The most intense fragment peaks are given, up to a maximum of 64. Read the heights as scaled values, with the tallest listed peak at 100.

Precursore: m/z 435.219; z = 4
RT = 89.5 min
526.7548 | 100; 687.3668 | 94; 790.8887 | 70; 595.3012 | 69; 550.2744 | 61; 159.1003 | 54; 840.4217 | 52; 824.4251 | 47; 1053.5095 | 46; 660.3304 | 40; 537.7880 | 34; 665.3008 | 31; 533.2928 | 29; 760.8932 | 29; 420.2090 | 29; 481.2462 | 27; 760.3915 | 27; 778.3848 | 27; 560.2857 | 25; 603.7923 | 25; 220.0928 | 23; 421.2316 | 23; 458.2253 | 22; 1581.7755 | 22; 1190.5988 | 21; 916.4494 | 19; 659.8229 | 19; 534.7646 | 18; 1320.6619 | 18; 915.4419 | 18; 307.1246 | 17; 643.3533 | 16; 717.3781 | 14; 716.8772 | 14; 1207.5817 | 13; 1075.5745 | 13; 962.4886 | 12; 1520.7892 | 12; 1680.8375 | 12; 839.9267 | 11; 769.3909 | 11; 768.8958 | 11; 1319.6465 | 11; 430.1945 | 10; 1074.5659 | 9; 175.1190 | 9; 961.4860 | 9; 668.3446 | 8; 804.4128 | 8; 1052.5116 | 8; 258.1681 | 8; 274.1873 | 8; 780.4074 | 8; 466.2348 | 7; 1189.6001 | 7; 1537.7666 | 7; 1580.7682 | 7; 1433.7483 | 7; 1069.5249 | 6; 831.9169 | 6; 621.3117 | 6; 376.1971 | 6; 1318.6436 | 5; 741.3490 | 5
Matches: {"DSSILGPHHLDEYVR": "99%"}
Mods: none; Elemental formula: C76H116N22O25; Monoisotopic mass: 1736.8482 Da; Matched intensity: 79%; Cleavages seen: 12 of 14; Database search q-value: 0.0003; Protein: Voltage-dependent P/Q-type calcium channel subunit alpha-1A (Cacna1a, P97445); Location: 1771-1785; Order not fixed by the main ion series: D1-S2, G6-P7
Assignments: 159.1003 z1, 175.1190 y1, 220.0928 c2, 258.1681 z2, 274.1873 y2, 307.1246 c3, 420.2090 c4, 421.2316 z3, 458.2253 z7²⁺, 481.2462 c9²⁺, 526.7548 z8²⁺, 533.2928 c5, 537.7880 c10²⁺, 550.2744 z4, 595.3012 c11²⁺, 603.7923 z10²⁺, 659.8229 c12²⁺, 660.3304 z11²⁺, 665.3008 z5, 687.3668 c7, 716.8772 z12²⁺, 717.3781 z12²⁺ iso1, 741.3490 c13²⁺, 760.3915 z13²⁺, 760.8932 z13²⁺ iso1, 778.3848 z6, 790.8887 c14²⁺, 824.4251 c8, 915.4419 z7, 916.4494 z7+H, 961.4860 c9, 1052.5116 z8, 1053.5095 z8+H, 1074.5659 c10, 1189.6001 c11, 1207.5817 z10+H, 1318.6436 c12, 1320.6619 z11+H, 1433.7483 z12+H, 1520.7892 z13+H, 1580.7682 c14

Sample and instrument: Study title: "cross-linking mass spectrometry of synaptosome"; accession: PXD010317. This sample is of Mus musculus origin. Conditions of this sample: run type: fraction series; strain: C57BL/6; material: hippocampus; extract: synaptosome fraction; treatment: DSSO cross-linking; fraction: SCX fraction 17. Cleaved with trypsin. Spectra were recorded on LTQ Orbitrap Elite using ETD fragmentation.